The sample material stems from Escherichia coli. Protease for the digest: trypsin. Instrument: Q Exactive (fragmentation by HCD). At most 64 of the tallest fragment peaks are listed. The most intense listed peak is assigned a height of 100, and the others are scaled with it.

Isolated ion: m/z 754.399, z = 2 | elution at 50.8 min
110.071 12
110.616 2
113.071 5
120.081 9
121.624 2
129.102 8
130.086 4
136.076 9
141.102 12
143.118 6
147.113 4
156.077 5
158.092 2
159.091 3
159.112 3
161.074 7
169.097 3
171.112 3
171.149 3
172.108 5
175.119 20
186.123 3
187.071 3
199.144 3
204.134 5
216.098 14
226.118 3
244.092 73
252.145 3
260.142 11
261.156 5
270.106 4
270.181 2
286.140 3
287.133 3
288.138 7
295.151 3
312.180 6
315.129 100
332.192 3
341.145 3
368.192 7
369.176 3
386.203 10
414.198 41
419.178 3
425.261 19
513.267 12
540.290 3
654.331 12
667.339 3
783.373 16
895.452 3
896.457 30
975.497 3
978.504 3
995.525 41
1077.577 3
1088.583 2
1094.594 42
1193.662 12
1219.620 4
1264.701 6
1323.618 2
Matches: {"[+57.0215]-ADAVVVLENDLHR": "moderate, 75%"}
Neutral mass: 1506.783 Da
Ion assignments:
110.071  imm H
143.118  int AV-CO
158.092  y1-NH3+
171.112  int AV
171.149  int VV-CO
175.119  y1+
187.071  int DA
199.144  int VV
216.098  a2+
244.092  b2+
270.181  int AVV
286.140  int DAV
287.133  a3+
295.151  y2-NH3+
312.180  y2+
315.129  b3+
386.203  a4+
414.198  b4+
425.261  y3+
513.267  b5+
540.290  y4+
654.331  y5+
667.339  b12++
783.373  y6+
896.457  y7+
978.504  y8-NH3+
995.525  y8+
1077.577  y9-NH3+
1094.594  y9+
1193.662  y10+
1264.701  y11+